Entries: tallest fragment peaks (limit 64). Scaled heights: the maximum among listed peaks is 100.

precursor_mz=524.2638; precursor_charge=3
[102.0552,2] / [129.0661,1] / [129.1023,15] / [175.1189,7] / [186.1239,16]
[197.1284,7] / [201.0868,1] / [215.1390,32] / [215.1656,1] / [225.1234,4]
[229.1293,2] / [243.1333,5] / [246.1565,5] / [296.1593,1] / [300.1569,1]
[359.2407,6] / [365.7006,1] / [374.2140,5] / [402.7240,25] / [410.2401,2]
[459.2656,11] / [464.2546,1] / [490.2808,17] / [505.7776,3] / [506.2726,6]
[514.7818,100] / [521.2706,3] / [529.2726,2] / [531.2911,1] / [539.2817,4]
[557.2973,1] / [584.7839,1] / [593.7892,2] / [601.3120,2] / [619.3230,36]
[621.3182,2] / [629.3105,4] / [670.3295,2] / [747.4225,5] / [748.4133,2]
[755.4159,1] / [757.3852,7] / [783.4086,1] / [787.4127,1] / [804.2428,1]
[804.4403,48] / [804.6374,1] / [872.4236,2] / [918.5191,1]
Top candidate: EAIAEGKDPELNER 90%
Elemental formula: C65H107N19O26 | Mass error: +3.9 ppm | Matched intensity: 7% | Bonds covered: 8 of 13 | Source protein: Redoxin domain protein (Celly_2267, F0RG96) | Residues: 397-410 | Precursor neutral mass: 1569.770 Da
Peaks accounted for: y1 at 175.1189 | y4 at 531.2911 | y6 at 757.3852 | y7 at 872.4236 | y9²⁺ at 529.2726 | y10²⁺ at 593.7892 | y11²⁺ at 629.3105 | b2 at 201.0868 | y10-H2O²⁺ at 584.7839 | b3-H2O at 296.1593 | a1 at 102.0552

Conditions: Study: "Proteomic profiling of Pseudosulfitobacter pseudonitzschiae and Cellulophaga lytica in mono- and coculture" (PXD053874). The study covers Cellulophaga lytica and Pseudosulfitobacter pseudonitzschiae. Recorded for this sample: material: cells from agar colonies; medium: RMAR agar (1.2% agar). Digestion of the proteins employed trypsin. MS2 spectra: HCD, acquired on Orbitrap Exploris 480.